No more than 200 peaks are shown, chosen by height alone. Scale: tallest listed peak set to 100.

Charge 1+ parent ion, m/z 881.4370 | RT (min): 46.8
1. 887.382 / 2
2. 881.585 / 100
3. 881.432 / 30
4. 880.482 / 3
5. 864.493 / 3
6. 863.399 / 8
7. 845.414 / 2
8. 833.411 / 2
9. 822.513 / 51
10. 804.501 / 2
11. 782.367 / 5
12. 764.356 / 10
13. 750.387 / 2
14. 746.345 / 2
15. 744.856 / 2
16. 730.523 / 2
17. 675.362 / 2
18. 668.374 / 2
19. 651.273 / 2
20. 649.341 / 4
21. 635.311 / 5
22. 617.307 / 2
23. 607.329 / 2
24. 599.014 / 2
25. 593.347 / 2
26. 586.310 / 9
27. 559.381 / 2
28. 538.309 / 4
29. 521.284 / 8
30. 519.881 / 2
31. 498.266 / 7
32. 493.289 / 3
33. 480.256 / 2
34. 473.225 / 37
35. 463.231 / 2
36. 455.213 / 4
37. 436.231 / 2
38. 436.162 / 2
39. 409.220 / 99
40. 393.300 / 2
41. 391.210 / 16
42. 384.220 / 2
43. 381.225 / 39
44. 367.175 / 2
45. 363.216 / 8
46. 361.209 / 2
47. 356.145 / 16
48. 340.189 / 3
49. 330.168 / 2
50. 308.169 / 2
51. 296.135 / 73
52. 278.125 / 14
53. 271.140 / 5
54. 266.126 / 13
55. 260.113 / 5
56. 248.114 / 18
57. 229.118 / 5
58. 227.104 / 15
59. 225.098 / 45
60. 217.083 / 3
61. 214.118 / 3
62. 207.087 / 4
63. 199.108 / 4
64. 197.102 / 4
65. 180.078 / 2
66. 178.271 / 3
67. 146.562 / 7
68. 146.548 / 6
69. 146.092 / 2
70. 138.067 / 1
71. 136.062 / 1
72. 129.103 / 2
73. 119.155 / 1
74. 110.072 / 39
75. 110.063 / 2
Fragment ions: 110.072 (imm. H) | 197.102 (a2+) | 199.108 (internal PE-CO) | 225.098 (b2+) | 227.104 (internal PE) | 229.118 (y2-H2O+) | 296.135 (b3+) | 340.189 (internal LPE) | 356.145 (internal PEE) | 381.225 (a4+) | 391.210 (b4-H2O+) | 409.220 (b4+) | 455.213 (y4-H2O+) | 473.225 (y4+) | 586.310 (y5+) | 617.307 (b6-H2O+) | 635.311 (b6+) | 746.345 (b7-H2O+) | 764.356 (b7+) | 881.432 (p+)
Top hit: HSALPEEV, probability 99%
Modified residues: none
Molecular formula: C38H60N10O14
Calculated monoisotopic mass: 880.4290 Da
Precursor error: +0.8 ppm
Explained intensity: 57%
Cleavages seen: 5 of 7
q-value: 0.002
Source protein: ATPase family AAA domain-containing protein 2 (ATAD2, Q6PL18)
Organism: Homo sapiens
Precursor neutral mass: 880.430 Da
Residues the ladder does not order: H1-S2, P5-E6

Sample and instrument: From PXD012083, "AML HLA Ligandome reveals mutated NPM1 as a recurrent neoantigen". Sample origin: Homo sapiens. Sample details: clinical group: acute myeloid leukemia; extract: HLA-bound peptides (immunoprecipitation). These are peptides measured without any protease digest. Precursor fragmentation: HCD.